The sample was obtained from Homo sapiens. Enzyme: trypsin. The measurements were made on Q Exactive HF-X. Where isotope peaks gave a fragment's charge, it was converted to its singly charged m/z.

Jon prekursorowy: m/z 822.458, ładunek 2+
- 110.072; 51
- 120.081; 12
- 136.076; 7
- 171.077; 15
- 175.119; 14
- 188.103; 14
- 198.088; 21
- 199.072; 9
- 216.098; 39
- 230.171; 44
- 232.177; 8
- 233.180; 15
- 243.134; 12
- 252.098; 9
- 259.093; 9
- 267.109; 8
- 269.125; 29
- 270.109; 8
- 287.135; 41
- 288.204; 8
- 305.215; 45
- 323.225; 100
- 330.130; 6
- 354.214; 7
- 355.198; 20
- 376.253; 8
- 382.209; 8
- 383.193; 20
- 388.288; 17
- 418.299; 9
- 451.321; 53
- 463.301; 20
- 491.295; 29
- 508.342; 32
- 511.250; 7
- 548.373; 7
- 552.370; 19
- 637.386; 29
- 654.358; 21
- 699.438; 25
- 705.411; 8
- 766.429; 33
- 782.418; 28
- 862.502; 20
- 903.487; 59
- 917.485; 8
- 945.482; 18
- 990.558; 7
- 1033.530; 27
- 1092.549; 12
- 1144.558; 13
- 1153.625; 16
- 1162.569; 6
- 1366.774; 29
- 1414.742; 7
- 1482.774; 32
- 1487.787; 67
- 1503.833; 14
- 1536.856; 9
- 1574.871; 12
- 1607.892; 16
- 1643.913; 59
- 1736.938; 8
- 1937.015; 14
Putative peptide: [TMTpro]-WYQYFTK[TMTpro], probability 99%
Elemental formula: C69[13C]14H116N12[15N]4O18
Monoisotopic mass: 1642.9005 Da
Cleavages seen: 6 of 6
Species: Homo sapiens
Fragment matches:
precursor: 1643.913
y1: 451.321
cleaved tag: 305.215
b1: 491.295
b3: 782.418
y3: 699.438
b2: 654.358
a1: 463.301
y4: 862.502
y2: 552.370
b4: 945.482
y6: 1153.625
Imm-F: 120.081
b5: 1092.549
a4: 917.485
y5: 990.558
Imm-Y: 136.076